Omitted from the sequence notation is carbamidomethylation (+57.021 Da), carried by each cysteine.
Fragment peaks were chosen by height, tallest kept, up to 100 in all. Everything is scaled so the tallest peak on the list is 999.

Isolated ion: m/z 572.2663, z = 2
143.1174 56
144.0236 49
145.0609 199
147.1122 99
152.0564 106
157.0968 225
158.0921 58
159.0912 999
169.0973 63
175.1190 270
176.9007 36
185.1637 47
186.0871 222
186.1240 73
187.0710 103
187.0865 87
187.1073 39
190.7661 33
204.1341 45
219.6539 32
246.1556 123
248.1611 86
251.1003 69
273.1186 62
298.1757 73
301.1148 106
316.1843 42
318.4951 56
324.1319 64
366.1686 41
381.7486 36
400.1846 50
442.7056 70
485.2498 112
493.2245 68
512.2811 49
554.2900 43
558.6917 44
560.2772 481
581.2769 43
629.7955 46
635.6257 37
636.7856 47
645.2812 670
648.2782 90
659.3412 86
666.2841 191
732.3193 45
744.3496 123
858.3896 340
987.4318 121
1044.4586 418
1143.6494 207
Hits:
- VGENVCYFR - confident, 99%
Formula: C50H74N14O15S
Theoretical neutral mass: 1142.5179 Da
Mass error: +0.1 ppm
Intensity explained: 36%
Cleavages seen: 7 of 8
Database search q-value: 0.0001
Protein: Cytosolic carboxypeptidase 1 (ccpp-1, O76373)
Location: 675-683
Measured neutral mass: 1142.518 Da
Order not fixed by the main ion series: Y7-F8
Assigned peaks:
157.10: b2
158.09: y1-NH3
175.12: y1
301.11: internal GEN
400.18: b4
485.25: y3
645.28: y4
744.35: y5
858.39: y6
987.43: y7
1044.46: y8

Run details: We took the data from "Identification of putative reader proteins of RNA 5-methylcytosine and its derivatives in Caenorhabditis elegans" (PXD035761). The sample was obtained from Caenorhabditis elegans. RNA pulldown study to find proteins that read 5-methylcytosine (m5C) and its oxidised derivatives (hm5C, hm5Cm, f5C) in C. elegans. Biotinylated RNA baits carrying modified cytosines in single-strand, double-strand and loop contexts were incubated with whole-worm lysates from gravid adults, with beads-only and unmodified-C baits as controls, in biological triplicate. Experimental condition: material: whole worm lysate, RNA bait pulldown; time: gravid adult; medium: NGM plates with E. coli HB101. Proteins were subjected to digestion with trypsin. The instrument was Q Exactive. These are deconvoluted peaks, so an ion of higher charge, the precursor included, can appear at its 1+ m/z.